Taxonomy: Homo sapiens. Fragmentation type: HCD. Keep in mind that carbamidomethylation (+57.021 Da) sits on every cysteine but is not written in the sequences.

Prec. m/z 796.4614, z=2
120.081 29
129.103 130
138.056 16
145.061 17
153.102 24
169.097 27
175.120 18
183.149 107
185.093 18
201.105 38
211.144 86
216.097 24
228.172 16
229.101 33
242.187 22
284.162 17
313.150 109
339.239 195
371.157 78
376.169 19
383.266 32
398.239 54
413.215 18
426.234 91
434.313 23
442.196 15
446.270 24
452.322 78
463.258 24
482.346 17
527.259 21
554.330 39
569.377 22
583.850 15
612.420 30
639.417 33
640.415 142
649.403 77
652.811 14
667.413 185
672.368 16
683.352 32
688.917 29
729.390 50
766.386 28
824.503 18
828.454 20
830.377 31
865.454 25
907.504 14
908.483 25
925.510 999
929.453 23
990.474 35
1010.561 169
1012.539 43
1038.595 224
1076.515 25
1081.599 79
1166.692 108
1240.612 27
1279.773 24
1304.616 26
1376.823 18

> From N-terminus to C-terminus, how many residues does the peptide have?
16 residues long.

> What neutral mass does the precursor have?
The calculation (m/z − 1.00728) × 2 returns 1590.908 Da.

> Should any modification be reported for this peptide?
No modification to report.

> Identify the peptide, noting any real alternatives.
1) SGAPIKIPVGPETLGR	0.99

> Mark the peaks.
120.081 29 ?
129.103 130 ?
138.056 16 ?
145.061 17 b2
153.102 24 ?
169.097 27 internal-AP
175.120 18 y1
183.149 107 internal-PI-CO
185.093 18 ?
201.105 38 ?
211.144 86 internal-PI
216.097 24 b3
228.172 16 ?
229.101 33 ?
242.187 22 internal-IK
284.162 17 ?
313.150 109 b4
339.239 195 internal-PIK
371.157 78 ?
376.169 19 ?
383.266 32 ?
398.239 54 a5
413.215 18 ?
426.234 91 b5
434.313 23 ?
442.196 15 ?
446.270 24 y4
452.322 78 internal-PIKI
463.258 24 y9^2
482.346 17 ?
527.259 21 ?
554.330 39 b6
569.377 22 ?
583.850 15 y11^2
612.420 30 ?
639.417 33 a7
640.415 142 ?
649.403 77 b7-H2O
652.811 14 ?
667.413 185 b7
672.368 16 y6
683.352 32 ?
688.917 29 y13^2
729.390 50 y7
766.386 28 ?
824.503 18 ?
828.454 20 y8
830.377 31 ?
865.454 25 ?
907.504 14 y9-H2O
908.483 25 y9-NH3
925.510 999 y9
929.453 23 ?
990.474 35 ?
1010.561 169 ?
1012.539 43 ?
1038.595 224 y10
1076.515 25 ?
1081.599 79 ?
1166.692 108 y11
1240.612 27 ?
1279.773 24 y12
1304.616 26 ?
1376.823 18 y13

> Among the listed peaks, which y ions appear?
y1, y4, y6, y7, y8, y9, y10, y11, y12 and y13.

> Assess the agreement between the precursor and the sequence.
Calculated m/z 796.4619 implies an error of -0.7 ppm.

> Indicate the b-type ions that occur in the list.
b2, b3, b4, b5, b6 and b7.